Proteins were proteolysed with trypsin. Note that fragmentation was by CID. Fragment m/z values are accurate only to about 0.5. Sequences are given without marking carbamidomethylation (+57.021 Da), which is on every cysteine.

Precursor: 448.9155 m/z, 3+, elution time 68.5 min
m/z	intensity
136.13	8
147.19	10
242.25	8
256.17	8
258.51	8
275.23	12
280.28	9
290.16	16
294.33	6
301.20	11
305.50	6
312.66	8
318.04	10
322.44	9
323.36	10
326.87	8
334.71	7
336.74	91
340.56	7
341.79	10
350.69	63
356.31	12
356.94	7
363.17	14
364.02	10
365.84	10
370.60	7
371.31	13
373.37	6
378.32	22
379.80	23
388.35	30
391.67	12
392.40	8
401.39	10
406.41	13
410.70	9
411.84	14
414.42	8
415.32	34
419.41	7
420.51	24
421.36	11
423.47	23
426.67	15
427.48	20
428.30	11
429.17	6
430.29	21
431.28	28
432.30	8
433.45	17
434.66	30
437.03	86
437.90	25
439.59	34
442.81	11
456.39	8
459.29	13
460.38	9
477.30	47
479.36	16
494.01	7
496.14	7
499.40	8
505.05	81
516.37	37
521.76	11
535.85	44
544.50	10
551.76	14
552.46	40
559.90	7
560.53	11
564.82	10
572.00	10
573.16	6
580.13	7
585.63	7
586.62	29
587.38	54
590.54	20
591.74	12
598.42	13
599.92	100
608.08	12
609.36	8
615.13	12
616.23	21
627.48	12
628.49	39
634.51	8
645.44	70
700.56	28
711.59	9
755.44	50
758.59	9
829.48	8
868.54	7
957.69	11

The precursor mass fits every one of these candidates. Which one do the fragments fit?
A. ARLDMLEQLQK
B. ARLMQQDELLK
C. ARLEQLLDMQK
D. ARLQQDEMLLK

A: ARLDMLEQLQK.

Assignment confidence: high, 99%
Ion assignments:
- y(1), 147.19
- y(2), 275.23
- b(5)++, 294.33
- y(5)++ or b(3)-H2O, 323.36
- b(6)++, 350.69
- y(6)++, 379.80
- y(3), 388.35
- b(7)++, 415.32
- b(4), 456.39
- b(8)++, 479.36
- y(8)-H2O++, 494.01
- y(4)-NH3, 499.40
- y(4), 516.37
- b(9)++, 535.85
- b(5), 587.38
- b(10)++, 599.92
- y(5), 645.44
- y(6), 758.59
- b(7), 829.48